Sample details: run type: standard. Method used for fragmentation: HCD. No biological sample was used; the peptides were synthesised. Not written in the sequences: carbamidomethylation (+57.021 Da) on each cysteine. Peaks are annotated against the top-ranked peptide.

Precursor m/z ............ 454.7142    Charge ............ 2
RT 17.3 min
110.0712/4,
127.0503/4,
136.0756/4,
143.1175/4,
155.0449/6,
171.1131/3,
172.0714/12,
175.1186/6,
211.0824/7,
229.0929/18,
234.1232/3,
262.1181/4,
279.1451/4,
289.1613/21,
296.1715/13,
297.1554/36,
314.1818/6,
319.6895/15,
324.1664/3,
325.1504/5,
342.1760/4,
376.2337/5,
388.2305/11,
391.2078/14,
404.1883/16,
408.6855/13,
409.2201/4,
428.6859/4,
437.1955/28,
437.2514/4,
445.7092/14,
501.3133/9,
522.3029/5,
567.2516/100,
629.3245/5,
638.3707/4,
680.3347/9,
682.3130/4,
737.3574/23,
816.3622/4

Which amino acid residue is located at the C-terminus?
It is arginine (R).

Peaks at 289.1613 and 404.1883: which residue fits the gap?
Difference 115.0270, in line with aspartate (D) (residue mass 115.0269).

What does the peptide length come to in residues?
8 residues.

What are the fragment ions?
175.1186 y1 +R; 289.1613 y2 +N; 404.1883 y3 +D; 567.2516 y4 +Y; 680.3347 y5 +I; 737.3574 y6 +G; 172.0714 b2 +GN; 229.0929 b3 +G; 342.1760 b4 +I; 155.0449 b2-NH3; 211.0824 b3-H2O; 324.1664 b4-H2O; 325.1504 b4-NH3; 314.1818 a4; 445.7092 parent-H2O²⁺; 143.1175 internal-GI-CO; 171.1131 internal-GI; 136.0756 Y immonium

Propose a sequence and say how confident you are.
GNGIYDNR (99%)

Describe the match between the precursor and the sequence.
Using the theoretical m/z of 454.7147, one obtains an error of -1.0 ppm.

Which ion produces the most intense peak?
m/z 567.2516 is assigned as y4, that is, the last 4 residues (YDNR), charge 1+.